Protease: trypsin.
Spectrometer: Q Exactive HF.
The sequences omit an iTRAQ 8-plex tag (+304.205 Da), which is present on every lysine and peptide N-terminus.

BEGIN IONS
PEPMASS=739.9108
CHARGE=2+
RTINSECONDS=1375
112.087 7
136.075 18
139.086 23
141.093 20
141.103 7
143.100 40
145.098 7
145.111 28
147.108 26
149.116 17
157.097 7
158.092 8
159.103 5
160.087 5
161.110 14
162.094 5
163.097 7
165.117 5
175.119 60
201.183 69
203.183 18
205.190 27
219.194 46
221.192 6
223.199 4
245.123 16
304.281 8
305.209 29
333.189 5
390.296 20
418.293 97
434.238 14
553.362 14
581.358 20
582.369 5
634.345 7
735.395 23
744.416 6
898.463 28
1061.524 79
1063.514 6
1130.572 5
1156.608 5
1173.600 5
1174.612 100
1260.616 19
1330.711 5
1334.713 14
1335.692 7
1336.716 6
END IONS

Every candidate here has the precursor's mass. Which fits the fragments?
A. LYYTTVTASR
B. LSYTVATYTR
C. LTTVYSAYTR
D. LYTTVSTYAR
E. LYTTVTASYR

Best fit: A
Match counts for b and y ions: 10 for A, 3 for B, 3 for C, 5 for D and 5 for E.

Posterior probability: 99%
Fragment matches: [(112.087, "imm. R-NH3"), (136.075, "imm. Y"), (158.092, "y1-NH3"), (175.119, "y1"), (245.123, "y2-NH3"), (333.189, "y3"), (390.296, "a1"), (418.293, "b1"), (434.238, "y4"), (553.362, "a2"), (581.358, "b2"), (634.345, "y6"), (735.395, "y7"), (744.416, "b3"), (898.463, "y8"), (1061.524, "y9")]